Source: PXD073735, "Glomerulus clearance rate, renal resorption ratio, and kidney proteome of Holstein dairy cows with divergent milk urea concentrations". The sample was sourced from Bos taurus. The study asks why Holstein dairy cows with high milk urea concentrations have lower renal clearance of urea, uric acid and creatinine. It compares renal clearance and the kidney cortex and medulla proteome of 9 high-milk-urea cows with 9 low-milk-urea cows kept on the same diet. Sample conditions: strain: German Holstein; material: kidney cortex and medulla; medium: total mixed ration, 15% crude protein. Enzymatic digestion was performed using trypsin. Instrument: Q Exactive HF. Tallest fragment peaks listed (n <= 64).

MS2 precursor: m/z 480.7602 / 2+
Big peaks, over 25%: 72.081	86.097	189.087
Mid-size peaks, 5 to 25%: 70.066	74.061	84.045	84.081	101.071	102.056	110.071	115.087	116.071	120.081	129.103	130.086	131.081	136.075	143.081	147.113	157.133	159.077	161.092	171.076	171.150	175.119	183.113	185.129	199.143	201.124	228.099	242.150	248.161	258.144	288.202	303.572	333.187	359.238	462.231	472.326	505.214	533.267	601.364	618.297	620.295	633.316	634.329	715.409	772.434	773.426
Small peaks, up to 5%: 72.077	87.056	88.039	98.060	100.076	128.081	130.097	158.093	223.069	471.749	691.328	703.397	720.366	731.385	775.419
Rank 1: STGNELAIR
Assignment confidence: secure, 99%
Modifications: none; Calculated monoisotopic mass: 959.5036 Da; Bonds covered: 7 of 8; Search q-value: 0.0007; Stretches of unproven order: S1-T2
Assignments: {"y_1": 175.119, "y_2": 288.202, "y_3": 359.238, "y_4": 472.326, "y_5": 601.364, "y_6": 715.409, "y_7": 772.434, "b_2": 189.087, "y_1-17": 158.093, "b_2-18": 171.076, "b_3-18": 228.099, "a_2": 161.092, "prec-18(2+)": 471.749, "imm T": 74.061, "imm E-18": 84.045, "imm L/I": 86.097, "imm N": 87.056, "imm E": 102.056}